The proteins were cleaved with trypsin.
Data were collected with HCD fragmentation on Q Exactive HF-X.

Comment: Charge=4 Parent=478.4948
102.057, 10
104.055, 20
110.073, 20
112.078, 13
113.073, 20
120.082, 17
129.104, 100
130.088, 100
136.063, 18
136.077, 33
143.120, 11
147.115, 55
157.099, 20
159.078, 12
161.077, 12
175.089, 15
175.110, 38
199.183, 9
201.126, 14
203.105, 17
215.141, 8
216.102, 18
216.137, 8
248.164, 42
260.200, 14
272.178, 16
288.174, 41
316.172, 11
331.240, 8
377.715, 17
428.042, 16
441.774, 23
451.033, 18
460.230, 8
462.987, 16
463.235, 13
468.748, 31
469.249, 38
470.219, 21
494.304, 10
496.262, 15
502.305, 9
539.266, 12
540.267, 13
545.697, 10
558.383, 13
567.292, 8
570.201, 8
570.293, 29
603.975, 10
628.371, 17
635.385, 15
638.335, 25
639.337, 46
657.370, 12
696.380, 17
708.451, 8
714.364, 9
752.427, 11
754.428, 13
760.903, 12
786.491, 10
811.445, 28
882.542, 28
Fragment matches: Imm-E 102.057, Imm-M 104.055, Imm-H 110.073, y1-H2O 129.104, y1-NH3 130.088, Imm-Y 136.077, y1 147.115, a2 175.110, b2 203.105, y2 260.200, y3 331.240, y6(2+) 377.715, y4 494.304, y15(3+) 570.293, y16(3+) 603.975, y5 657.370, y12(2+) 696.380, y6 754.428, y13(2+) 760.903, y7 811.445
Possible peptides:
1) TTGMEHDLSKGPYYAIK: 90%
2) TTGMDHDLTKGPYYAIK: 10%
Mods: none
Chemical formula: C85H131N21O27S
Bond coverage: 11 of 16
From protein: Flavocytochrome c (RAK27_07835, A0AAW9K2B2)
Organism: Carnobacterium maltaromaticum
Order not shown by the fragments: G3-M4, H6-K10